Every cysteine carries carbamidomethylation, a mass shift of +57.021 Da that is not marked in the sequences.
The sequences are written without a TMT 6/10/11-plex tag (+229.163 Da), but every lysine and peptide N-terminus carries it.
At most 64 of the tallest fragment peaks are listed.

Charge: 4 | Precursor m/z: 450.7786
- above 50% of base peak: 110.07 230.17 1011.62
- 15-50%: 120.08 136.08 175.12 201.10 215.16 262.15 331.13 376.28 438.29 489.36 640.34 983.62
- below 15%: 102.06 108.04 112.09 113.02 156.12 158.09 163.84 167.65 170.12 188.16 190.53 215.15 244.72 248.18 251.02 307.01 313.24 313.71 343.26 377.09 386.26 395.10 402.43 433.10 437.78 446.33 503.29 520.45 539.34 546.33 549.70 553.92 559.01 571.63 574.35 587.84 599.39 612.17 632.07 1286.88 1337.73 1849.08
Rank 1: VGMKHYHLK, 99%
PTMs: only the fixed ones; Error: +0.2 ppm; Protein: Large ribosomal subunit protein uL15 (RPL27A, P46776); Location: 56-64; Protein's organism: Homo sapiens; Observed mass: 1799.085 Da; Order not shown by the fragments: V1-G2, M3-K4
Ions assigned: y1 376.28, y2 489.36, y3++ 313.71, b2 386.26, b4++ 437.78, b5 1011.62, b6++ 587.84, a5 983.62, GMK internal 546.33, imm(H) 110.07, imm(Y) 136.08, intact tag 230.17

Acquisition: Origin (species): Homo sapiens. Enzyme: trypsin. Acquisition instrument: Q Exactive HF-X. Where isotope peaks gave a fragment's charge, it was converted to its singly charged m/z.